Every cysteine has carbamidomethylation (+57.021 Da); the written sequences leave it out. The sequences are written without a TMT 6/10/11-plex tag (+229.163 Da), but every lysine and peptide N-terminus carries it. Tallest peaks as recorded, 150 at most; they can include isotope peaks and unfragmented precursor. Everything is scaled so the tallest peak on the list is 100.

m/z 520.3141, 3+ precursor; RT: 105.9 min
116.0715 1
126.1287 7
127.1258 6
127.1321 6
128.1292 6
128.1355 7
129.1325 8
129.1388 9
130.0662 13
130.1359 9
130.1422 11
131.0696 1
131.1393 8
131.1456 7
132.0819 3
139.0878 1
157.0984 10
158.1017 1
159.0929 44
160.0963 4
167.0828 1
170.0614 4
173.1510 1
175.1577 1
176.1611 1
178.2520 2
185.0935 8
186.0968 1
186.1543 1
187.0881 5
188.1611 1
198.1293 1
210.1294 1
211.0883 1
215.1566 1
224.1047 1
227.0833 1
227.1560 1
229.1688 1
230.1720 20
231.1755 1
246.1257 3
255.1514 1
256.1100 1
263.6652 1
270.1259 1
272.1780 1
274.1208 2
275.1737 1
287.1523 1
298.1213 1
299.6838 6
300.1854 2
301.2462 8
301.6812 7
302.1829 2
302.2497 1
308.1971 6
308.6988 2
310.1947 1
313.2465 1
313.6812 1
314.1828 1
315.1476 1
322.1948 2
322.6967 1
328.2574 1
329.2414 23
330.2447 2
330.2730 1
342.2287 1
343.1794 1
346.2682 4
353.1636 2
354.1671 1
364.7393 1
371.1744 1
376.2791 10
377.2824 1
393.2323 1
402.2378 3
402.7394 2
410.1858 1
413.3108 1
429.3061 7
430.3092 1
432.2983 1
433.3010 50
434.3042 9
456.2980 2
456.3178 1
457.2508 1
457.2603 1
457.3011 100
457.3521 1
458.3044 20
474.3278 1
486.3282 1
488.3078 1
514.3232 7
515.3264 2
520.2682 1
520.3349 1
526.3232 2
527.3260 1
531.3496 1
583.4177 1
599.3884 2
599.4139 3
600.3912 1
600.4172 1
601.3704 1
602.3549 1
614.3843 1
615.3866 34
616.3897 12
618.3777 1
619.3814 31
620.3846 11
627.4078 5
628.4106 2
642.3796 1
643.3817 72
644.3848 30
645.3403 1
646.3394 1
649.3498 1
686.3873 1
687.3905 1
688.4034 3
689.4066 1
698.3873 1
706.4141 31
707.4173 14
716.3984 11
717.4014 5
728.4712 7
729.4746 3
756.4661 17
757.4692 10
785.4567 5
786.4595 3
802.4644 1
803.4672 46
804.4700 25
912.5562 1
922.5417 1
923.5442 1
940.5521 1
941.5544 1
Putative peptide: VQWIPSWGK
Estimated confidence: 0.99
Modifications: only the fixed ones; Formula: C70[13C]8H117N15[15N]2O16; Share of listed intensity explained: 86%; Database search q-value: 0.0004; Protein match: Isoleucine--tRNA ligase (ileS, B8FT35); Location: 429-437; Observed mass: 1557.920 Da
Assigned peaks:
b2	457.3011
b3	643.3817
y2	433.3010
y5	803.4672
imm W	159.0929
a3	615.3866
y4	706.4141
y3	619.3814
b3 13C	644.3848
y5 13C	804.4700
b1	329.2414
tag ion	230.1720
b2 13C	458.3044
b4	756.4661
y4 13C	707.4173
a3 13C	616.3897
y3 13C	620.3846
tag reporter	130.1422
PS-CO internal	157.0984
b4 13C	757.4692
y1	376.2791
y2 13C	434.3042
tag reporter	129.1388
tag reporter	130.1359
tag reporter	129.1325
tag reporter	131.1393
PS internal	185.0935
a1	301.2462
tag reporter	131.1456
tag reporter	128.1355
y3-NH3++	301.6812
tag reporter	126.1287
a2	429.3061
a4	728.4712
tag reporter	127.1258
tag reporter	128.1292
tag reporter	127.1321
y5-H2O	785.4567
imm W 13C	160.0963
y4-H2O	688.4034
y5++	402.2378
a4 13C	729.4746
y5-H2O 13C	786.4595
SW-CO internal	246.1257
b1 13C	330.2447
y3-NH3++ 13C	302.1829
y5++ 13C	402.7394
PSW-H2O internal	353.1636
SW internal	274.1208
b6-H2O	922.5417
tag ion 13C	231.1755
y1 13C	377.2824
b6	940.5521
y4-H2O 13C	689.4066
PS-H2O internal	167.0828
a2 13C	430.3092
b6-H2O 13C	923.5442
b6 13C	941.5544
y3-NH3	602.3549
a1 13C	302.2497
SW-H2O internal	256.1100
QW internal	315.1476
PSW internal	371.1744
PS internal 13C	186.0968
PS-CO internal 13C	158.1017
y3++	310.1947
QW-CO internal	287.1523
a6	912.5562
y3-H2O	601.3704
y5-H2O++	393.2323
PSW-H2O internal 13C	354.1671

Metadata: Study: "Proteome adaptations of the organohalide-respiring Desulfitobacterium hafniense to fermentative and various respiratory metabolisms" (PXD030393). The biological source of the sample is Desulfitobacterium hafniense DCB-2. Conditions of this sample: strain: DCB-2; material: cells; extract: OFF-Gel peptide fraction; fraction: 12. Digestion: trypsin. How were the spectra acquired? On Orbitrap Fusion Lumos, using HCD.